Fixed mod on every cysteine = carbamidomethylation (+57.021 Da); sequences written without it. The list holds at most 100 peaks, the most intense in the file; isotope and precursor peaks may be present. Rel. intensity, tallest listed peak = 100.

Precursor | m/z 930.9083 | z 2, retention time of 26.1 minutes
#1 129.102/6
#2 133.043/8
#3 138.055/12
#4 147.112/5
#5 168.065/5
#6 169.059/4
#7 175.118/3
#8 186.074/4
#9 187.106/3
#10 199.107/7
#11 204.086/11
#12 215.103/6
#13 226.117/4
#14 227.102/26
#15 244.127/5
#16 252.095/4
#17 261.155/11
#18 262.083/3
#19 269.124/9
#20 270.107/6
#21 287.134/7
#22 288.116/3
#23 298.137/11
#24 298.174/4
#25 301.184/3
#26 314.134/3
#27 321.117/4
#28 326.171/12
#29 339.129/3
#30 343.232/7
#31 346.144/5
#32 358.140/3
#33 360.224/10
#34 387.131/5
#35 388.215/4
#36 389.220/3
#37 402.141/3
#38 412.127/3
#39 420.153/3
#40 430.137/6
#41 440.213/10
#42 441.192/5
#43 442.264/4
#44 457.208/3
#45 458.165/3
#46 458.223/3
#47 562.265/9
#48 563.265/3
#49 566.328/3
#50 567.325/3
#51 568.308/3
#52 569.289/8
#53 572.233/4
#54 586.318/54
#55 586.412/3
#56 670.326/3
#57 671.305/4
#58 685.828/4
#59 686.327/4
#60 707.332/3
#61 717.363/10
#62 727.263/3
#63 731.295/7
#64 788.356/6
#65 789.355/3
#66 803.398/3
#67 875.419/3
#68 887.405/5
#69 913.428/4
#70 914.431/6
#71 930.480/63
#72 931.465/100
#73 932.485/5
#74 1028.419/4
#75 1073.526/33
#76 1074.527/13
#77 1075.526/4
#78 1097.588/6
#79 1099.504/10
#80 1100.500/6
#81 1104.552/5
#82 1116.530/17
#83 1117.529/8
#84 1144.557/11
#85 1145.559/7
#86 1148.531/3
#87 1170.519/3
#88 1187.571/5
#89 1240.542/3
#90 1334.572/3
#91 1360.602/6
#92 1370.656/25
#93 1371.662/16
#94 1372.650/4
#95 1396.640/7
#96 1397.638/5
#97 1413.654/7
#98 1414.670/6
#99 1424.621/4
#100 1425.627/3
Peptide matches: no reliable match

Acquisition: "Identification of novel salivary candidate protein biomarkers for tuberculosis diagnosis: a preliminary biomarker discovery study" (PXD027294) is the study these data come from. organism=Homo sapiens. Recorded for this sample: material: saliva. Proteins were digested with trypsin. Instrument: Q Exactive; fragmentation: HCD.